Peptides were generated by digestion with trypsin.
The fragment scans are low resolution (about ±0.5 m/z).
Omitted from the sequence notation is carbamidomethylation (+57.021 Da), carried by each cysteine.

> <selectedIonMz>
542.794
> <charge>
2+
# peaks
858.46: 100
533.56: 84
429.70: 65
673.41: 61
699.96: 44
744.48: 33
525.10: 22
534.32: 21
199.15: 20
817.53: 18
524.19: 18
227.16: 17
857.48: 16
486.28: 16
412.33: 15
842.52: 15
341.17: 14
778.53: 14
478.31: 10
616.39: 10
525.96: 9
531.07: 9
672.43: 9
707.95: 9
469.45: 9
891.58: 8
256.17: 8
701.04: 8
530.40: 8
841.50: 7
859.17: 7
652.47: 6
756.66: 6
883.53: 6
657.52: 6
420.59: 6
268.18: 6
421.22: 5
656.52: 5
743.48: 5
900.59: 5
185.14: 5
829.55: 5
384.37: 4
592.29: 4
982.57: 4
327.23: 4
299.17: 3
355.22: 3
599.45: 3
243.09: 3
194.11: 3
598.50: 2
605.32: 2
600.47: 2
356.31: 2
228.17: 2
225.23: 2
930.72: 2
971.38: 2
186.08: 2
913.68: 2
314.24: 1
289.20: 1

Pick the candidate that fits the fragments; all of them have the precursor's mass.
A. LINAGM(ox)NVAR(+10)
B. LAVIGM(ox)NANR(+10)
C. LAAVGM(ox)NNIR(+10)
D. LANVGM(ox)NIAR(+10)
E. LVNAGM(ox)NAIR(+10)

Candidate A, LINAGM(ox)NVAR(+10).

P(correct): 99%
Marked peaks: 858.46 = y(8), 533.56 = precursor-H2O++, 429.70 = y(8)++, 673.41 = y(6), 744.48 = y(7), 199.15 = a(2), 227.16 = b(2), 486.28 = y(9)++, 412.33 = b(4), 341.17 = b(3), 616.39 = y(5) or b(6), 469.45 = y(4) or b(5), 256.17 = y(2), 841.50 = y(8)-NH3, 883.53 = b(9)-NH3, 900.59 = b(9), 185.14 = y(1), 829.55 = b(8), 384.37 = a(4), 355.22 = y(3)